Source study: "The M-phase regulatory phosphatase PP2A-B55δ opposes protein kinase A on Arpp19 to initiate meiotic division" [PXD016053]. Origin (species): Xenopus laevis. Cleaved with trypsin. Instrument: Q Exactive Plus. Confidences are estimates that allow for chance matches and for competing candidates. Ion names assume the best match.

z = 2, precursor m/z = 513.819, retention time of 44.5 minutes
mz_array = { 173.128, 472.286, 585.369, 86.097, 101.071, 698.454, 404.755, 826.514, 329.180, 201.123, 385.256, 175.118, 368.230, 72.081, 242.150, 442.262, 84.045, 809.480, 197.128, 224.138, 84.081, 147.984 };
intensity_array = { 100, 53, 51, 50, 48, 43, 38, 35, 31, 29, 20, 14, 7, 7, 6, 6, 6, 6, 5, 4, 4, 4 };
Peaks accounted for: 175.118 -> y1, 385.256 -> y3, 472.286 -> y4, 585.369 -> y5, 698.454 -> y6, 826.514 -> y7, 201.123 -> b2, 329.180 -> b3, 442.262 -> b4, 368.230 -> y3-NH3, 809.480 -> y7-NH3, 404.755 -> y7-H2O²⁺, 173.128 -> a2, 242.150 -> internal-IQ, 84.045 -> immonium Q-NH3, 86.097 -> immonium L/I, 101.071 -> immonium Q
Matches: {"SIQLISPLR": "confident"}
Modified residues: none
Calculated mass: 1025.6233 Da
Intensity explained: 96%
Cleavages seen: 6 of 8
Measured neutral mass: 1025.623 Da